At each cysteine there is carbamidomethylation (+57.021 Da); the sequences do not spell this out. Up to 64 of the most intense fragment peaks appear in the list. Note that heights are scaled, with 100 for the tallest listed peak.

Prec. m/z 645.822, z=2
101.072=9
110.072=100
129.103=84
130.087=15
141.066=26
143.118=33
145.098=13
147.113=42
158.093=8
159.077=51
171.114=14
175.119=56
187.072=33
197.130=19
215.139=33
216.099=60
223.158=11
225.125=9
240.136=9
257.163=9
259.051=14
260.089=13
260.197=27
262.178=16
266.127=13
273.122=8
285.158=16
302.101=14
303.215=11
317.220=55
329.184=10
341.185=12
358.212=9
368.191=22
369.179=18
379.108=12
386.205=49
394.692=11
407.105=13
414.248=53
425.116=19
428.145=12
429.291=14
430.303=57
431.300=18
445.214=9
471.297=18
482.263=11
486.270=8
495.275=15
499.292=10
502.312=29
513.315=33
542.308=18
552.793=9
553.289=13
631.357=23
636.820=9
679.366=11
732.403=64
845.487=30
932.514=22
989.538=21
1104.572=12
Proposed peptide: N(+0.98)ADGSLTEAQKR
How sure: 0.98
Formula: C51H87N17O22
Monoisotopic mass: 1289.6212 Da
Bond coverage: 9 of 11
Stretches of unproven order: N1-A2, A9-Q10
Fragment ions: 101.072 immonium Q, 158.093 y1-17, 159.077 a2, 175.119 y1, 187.072 b2, 260.089 internal-DGS, 302.101 b3, 303.215 y2, 414.248 y3-17, 428.145 b5-18, 486.270 y9-18^2+, 495.275 y9^2+, 502.312 y4, 552.793 y10^2+, 631.357 y5, 636.820 precursor-18^2+, 732.403 y6, 845.487 y7, 932.514 y8, 989.538 y9, 1104.572 y10

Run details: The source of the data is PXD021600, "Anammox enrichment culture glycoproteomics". Organisms in this study: Candidatus Kuenenia stuttgartensis and Candidatus Brocadia sapporoensis. The sample: material: enrichment culture biomass. Digestion: trypsin. For these measurements the instrument was Q Exactive and fragmentation was done by HCD.